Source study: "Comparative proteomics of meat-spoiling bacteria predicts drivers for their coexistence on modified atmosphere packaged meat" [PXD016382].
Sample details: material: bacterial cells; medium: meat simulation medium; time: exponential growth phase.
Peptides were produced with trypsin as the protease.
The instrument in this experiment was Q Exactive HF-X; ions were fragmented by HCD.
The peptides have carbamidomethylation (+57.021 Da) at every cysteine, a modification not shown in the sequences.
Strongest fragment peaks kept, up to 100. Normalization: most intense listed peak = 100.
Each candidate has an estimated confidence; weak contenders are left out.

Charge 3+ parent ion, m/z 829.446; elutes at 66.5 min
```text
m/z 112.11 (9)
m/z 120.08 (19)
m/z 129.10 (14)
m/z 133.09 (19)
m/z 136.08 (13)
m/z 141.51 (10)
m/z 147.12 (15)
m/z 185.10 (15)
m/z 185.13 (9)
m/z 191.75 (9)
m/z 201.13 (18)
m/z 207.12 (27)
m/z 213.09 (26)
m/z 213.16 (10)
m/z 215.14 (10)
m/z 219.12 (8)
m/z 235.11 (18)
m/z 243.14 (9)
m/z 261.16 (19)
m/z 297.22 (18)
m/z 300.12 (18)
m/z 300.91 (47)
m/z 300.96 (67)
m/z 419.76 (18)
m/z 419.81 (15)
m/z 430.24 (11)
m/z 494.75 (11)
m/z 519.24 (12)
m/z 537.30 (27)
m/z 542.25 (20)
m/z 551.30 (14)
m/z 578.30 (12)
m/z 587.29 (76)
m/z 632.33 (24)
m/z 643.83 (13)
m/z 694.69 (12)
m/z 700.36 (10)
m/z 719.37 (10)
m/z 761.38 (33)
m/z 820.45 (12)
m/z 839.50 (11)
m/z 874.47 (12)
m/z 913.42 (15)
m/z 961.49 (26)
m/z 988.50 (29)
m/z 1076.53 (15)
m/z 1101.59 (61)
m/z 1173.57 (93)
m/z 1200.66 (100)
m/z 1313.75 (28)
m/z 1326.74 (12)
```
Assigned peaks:
  1200.66 b10
  1173.57 y10
  587.29 y10 2+
  1101.59 b9
  761.38 y6
  988.50 b8
  1313.75 b11
  207.12 a2
  213.09 internal-PD
  961.49 y8
  632.33 y5
  542.25 internal-PDSLE
  261.16 y2
  120.08 imm(F)
  201.13 internal-SL
  235.11 b2
  300.12 internal-PDS
  185.10 internal-PD-CO
  1076.53 y9
  147.12 y1
  129.10 y1-H2O
  551.30 b9 2+
  643.83 y11 2+
  874.47 y7
  519.24 y4
  578.30 y10-H2O 2+
  430.24 b7 2+
  494.75 b8 2+
  213.16 internal-IV
  215.14 internal-EI-CO
  243.14 internal-EI
Top hit: SFLNFIHEIVIPDSLEIEENK (confident)
Modified residues: none
Elemental formula: C114H176N26O36
Matched intensity: 70%
Bond coverage: 14 of 20
Protein match: DNA phosphorothioation-dependent restriction protein DptF (dptF, A0A1D2LKS2)
Organism: Brochothrix thermosphacta
Measured neutral mass: 2485.316 Da
Order taken from the database: S1-F2, L3-H7